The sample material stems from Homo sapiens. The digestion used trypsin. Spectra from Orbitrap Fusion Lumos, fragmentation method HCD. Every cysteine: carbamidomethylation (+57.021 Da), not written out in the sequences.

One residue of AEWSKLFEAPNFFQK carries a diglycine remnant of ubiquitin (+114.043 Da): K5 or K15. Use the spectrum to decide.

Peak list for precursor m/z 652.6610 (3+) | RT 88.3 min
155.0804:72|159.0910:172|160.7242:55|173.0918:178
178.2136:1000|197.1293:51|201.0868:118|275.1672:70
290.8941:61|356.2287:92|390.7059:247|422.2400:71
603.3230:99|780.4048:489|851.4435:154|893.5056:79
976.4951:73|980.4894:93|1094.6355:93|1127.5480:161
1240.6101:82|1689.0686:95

Assigned site K5: AEWSK(+114.04)LFEAPNFFQK. Agreement with y6 2+ at 390.7059, y6 at 780.4048 and y9 at 1127.5480 is found for K5 but not for K15.

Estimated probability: 99%
Interpreted peaks: 275.1672 -> y2, 422.2400 -> y3, 780.4048 -> y6, 390.7059 -> y6 2+, 851.4435 -> y7, 980.4894 -> y8, 1127.5480 -> y9, 201.0868 -> b2, 976.4951 -> b7, 173.0918 -> a2, 356.2287 -> int(K(+114.04)L), 159.0910 -> imm W